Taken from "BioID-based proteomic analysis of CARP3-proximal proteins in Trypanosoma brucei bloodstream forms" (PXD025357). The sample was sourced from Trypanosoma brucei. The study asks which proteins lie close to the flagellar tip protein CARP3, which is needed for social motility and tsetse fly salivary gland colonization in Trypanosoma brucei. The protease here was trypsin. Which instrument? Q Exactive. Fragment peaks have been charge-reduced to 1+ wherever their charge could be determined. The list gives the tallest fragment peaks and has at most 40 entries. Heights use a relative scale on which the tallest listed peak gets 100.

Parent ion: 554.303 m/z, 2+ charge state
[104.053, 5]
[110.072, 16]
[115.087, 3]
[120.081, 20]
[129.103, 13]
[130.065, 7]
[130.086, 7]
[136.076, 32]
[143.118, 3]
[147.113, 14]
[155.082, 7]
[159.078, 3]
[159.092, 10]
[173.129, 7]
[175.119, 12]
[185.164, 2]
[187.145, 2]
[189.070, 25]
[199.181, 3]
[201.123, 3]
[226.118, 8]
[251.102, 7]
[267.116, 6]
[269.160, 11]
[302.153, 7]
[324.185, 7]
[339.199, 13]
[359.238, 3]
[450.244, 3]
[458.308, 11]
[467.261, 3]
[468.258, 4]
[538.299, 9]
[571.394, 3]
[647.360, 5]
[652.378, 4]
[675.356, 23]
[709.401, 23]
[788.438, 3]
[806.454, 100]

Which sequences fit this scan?
MGIPGALQAHL 99%

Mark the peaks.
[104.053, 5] M immonium
[110.072, 16] H immonium
[115.087, 3] ?
[120.081, 20] ?
[129.103, 13] ?
[130.065, 7] ?
[130.086, 7] ?
[136.076, 32] ?
[143.118, 3] ?
[147.113, 14] ?
[155.082, 7] internal PG
[159.078, 3] ?
[159.092, 10] ?
[173.129, 7] ?
[175.119, 12] ?
[185.164, 2] ?
[187.145, 2] ?
[189.070, 25] b2
[199.181, 3] ?
[201.123, 3] ?
[226.118, 8] internal PGA
[251.102, 7] ?
[267.116, 6] ?
[269.160, 11] y2
[302.153, 7] b3
[324.185, 7] ?
[339.199, 13] ?
[359.238, 3] ?
[450.244, 3] y4-H2O
[458.308, 11] ?
[467.261, 3] internal PGALQ
[468.258, 4] y4
[538.299, 9] internal PGALQA
[571.394, 3] ?
[647.360, 5] ?
[652.378, 4] y6
[675.356, 23] ?
[709.401, 23] y7
[788.438, 3] ?
[806.454, 100] y8

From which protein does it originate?
Alkyldihydroxyacetonephosphate synthase (O97157), residues 603 to 613.

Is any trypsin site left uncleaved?
No missed cleavages.

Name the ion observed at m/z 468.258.
The ion y4 gives the peak at m/z 468.258; it corresponds to the last 4 residues (QAHL), charge 1+.